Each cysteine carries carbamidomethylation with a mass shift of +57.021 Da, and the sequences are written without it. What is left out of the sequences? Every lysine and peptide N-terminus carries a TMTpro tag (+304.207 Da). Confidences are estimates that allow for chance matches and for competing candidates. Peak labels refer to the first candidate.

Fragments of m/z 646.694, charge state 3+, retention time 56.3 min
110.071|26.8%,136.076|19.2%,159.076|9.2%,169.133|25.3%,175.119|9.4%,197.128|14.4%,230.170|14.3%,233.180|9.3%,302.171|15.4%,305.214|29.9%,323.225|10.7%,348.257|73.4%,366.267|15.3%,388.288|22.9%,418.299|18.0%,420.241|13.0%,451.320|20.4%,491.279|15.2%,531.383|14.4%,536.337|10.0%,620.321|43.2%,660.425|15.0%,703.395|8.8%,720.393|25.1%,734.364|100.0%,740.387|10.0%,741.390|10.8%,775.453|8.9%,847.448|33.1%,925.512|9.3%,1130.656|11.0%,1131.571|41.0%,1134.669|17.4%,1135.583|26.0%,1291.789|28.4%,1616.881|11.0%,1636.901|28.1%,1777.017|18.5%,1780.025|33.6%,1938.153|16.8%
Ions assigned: 302.17 (y3); 305.21 (intact tag); 418.30 (b1); 531.38 (b2); 660.43 (b3); 775.45 (b4); 1636.90 (b9)
Candidates: {"IIEN(deam)GENEKPVS": "70%"}
Precursor neutral mass: 1937.060 Da

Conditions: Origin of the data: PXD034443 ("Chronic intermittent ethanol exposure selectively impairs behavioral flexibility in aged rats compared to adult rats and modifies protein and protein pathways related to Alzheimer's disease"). The biological material was derived from Rattus norvegicus. Recorded for this sample: material: hippocampus; time: aged (70 weeks old at start); tmt mix: ethanol gavage and water gavage rats; fraction: 16. Digested with trypsin. For these measurements the instrument was Q Exactive HF.